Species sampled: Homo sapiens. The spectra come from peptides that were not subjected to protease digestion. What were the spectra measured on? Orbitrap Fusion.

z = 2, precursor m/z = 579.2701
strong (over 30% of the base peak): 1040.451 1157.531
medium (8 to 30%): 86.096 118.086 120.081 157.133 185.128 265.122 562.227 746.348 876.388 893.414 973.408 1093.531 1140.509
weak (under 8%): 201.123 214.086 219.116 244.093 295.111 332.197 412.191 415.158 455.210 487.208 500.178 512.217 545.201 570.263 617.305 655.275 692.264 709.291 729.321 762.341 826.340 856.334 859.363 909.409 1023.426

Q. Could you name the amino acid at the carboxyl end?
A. Valine [V].

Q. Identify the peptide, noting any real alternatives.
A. ALFGNNEFM[+15.9949]V (99%)

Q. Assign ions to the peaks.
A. 86.096 -> L/I immonium; 118.086 -> y1; 120.081 -> F immonium; 157.133 -> a2; 185.128 -> b2; 201.123 -> y2-CH4SO; 244.093 -> int(NE); 265.122 -> y2; 295.111 -> int(FM[+15.9949]); 332.197 -> b3; 412.191 -> y3; 415.158 -> int(GNNE); 570.263 -> precursor-H2O++; 617.305 -> b6; 655.275 -> y5; 729.321 -> b7-NH3; 746.348 -> b7; 762.341 -> y7-CH4SO; 826.340 -> y7; 876.388 -> b8-NH3; 893.414 -> b8; 909.409 -> y8-CH4SO; 973.408 -> y8; 1023.426 -> b9-NH3; 1040.451 -> b9; 1157.531 -> precursor

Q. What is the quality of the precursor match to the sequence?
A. From the calculated m/z, 579.2684, an error of +2.9 ppm follows.

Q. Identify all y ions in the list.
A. y1, y2, y3, y5, y7 and y8.

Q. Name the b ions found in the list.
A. b2, b3, b6, b7, b8 and b9.